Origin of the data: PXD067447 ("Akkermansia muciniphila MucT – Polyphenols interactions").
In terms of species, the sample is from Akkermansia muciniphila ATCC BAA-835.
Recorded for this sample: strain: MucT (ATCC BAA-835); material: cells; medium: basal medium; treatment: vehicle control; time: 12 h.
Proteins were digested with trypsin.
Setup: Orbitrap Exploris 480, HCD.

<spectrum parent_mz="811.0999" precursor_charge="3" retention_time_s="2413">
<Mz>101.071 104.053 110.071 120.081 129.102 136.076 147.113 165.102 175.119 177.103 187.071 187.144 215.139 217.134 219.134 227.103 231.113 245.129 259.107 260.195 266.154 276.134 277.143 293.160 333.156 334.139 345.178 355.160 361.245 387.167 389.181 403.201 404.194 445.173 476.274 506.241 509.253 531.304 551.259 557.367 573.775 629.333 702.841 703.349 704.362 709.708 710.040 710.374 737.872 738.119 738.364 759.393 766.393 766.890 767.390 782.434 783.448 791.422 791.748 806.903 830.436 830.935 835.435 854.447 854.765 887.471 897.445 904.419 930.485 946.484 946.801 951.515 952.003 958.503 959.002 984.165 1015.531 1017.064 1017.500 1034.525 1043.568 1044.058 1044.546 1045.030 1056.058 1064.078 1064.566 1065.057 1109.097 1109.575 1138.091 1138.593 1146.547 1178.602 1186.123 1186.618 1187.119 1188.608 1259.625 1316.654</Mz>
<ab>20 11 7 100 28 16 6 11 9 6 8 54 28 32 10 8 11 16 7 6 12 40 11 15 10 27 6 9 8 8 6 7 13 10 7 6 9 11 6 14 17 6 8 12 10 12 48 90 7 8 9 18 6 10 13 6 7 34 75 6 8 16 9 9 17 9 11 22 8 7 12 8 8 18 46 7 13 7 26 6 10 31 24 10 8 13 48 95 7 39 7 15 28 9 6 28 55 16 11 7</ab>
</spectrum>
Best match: TLMGIGAQNYYRYLTEPVTLK (90%)
Molecular formula: C111H175N27O32S | Calculated mass: 2430.2617 Da | Precursor mass error: +6.6 ppm | Share of listed intensity explained: 14% | Backbone bonds with an ion: 9 of 20 | Taxon: Akkermansia muciniphila | Precursor neutral mass: 2430.278 Da | Order not shown by the fragments: T1-L2, G6-Q8, N9-E16, P17-V18
Assignments:
147.11 → y1 +K
260.20 → y2 +L
361.25 → y3 +T
557.37 → y5 +PV
830.44 → y13²⁺
958.50 → y16²⁺ +GAQ
1043.57 → y18²⁺ +GI
215.14 → b2 +TL
403.20 → b4 +MG
129.10 → y1-H2O
187.14 → a2
101.07 → immonium Q
104.05 → immonium M
136.08 → immonium Y
830.94 → y13²⁺ 13C
Likely co-fragmented peptide: AGFQFEGMPFPEQLKKVQAAMAEGDERAR (4+), giving y1 175.12, b3 276.13, b4 404.19, b5 551.26, y6 703.35